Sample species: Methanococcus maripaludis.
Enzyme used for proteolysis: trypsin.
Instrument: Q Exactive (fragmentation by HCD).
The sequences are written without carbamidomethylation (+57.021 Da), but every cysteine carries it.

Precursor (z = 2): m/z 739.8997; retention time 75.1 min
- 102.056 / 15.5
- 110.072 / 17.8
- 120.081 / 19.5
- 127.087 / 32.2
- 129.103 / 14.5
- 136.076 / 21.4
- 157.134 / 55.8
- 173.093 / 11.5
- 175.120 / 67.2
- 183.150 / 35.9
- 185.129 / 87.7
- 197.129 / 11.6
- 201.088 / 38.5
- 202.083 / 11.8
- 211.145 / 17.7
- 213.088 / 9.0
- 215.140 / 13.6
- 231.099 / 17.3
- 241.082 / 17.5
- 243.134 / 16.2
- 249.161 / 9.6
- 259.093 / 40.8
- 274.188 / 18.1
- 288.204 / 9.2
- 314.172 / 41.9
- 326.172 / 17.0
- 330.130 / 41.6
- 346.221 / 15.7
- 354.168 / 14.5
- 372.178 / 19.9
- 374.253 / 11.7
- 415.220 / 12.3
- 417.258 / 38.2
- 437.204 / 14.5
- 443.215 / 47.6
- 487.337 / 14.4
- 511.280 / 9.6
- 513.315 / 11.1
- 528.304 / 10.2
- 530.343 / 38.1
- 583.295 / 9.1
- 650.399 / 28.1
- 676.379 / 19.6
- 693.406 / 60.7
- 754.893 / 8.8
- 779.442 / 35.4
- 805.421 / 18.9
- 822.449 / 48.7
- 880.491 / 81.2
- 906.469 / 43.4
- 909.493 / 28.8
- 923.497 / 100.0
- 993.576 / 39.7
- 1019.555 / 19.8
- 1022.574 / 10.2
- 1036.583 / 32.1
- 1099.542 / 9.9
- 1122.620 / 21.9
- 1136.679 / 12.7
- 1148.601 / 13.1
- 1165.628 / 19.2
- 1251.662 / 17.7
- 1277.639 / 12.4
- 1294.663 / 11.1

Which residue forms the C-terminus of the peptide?
That is arginine (R).

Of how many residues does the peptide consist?
It contains 12 residues.

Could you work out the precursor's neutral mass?
Applying (m/z − 1.00728) × 2 yields 1477.785 Da.

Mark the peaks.
Imm-E at 102.056; Imm-Y at 136.076; a2 at 157.134; int AE-CO at 173.093; y1 at 175.120; b2 at 185.129; int LT-H2O at 197.129; int AE at 201.088; int TE-H2O at 213.088; int LT at 215.140; int TE at 231.099; int EE-H2O at 241.082; int EL at 243.134; int EE at 259.093; b3 at 314.172; int AEE at 330.130; y2 at 346.221; int EEL-H2O at 354.168; int EEL at 372.178; a4 at 415.220; y3 at 417.258; b4 at 443.215; y4-NH3 at 513.315; y4 at 530.343; y5-NH3 at 676.379; y5 at 693.406; y6-NH3 at 805.421; y6 at 822.449; y7-NH3 at 906.469; y7 at 923.497; y8-NH3 at 1019.555; y8 at 1036.583; y9-NH3 at 1148.601; y9 at 1165.628; y10-NH3 at 1277.639; y10 at 1294.663

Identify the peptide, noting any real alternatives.
LAEELTEYLAK[Carbamyl]R
Match probability: 0.90
Alternative assignments: none in contention

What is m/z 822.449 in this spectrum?
At m/z 822.449 the ion is y6, which denotes the last 6 residues (EYLAKR), charge 1+.